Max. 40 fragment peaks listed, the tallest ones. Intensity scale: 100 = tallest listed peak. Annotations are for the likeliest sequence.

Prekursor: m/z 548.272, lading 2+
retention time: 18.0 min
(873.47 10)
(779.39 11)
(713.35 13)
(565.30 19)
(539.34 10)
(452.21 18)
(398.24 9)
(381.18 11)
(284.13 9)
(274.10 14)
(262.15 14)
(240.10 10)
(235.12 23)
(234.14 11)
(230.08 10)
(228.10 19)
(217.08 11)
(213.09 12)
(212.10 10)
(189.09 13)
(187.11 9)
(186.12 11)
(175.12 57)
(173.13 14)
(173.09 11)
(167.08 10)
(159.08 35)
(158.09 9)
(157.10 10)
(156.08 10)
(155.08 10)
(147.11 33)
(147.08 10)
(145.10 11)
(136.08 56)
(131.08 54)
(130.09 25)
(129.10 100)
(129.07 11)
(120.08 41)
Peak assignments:
mz,ion
129.10,y1-H2O
131.08,a2
159.08,b2
147.11,y1
130.09,y1-NH3
565.30,y5
228.10,b3-H2O
452.21,y4
274.10,internal SAD
381.18,y3
234.14,y2
779.39,y7
873.47,y9-CH4SO
Match: SASADVLAM[Oxidation]SK
Conf.: confident, 99%
Mods: oxidation on M9 | Formula: C44H78N12O18S | Share of listed intensity explained: 46% | Backbone bonds with an ion: 7 of 10 | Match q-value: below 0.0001 | Taxon: Mus musculus | Termini: one end was not made by the enzyme

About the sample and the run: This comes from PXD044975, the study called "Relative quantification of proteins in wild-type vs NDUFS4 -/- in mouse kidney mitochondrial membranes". Origin (species): Mus musculus. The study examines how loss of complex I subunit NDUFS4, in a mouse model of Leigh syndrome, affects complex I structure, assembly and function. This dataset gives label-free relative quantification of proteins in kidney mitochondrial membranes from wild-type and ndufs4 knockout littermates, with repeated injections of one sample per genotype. Sample conditions: material: kidney mitochondrial membranes; genotype: wild type; health: healthy; time: age 4-5 weeks. The digestion used trypsin. The instrument in this experiment was Q Exactive HF; ions were fragmented by HCD.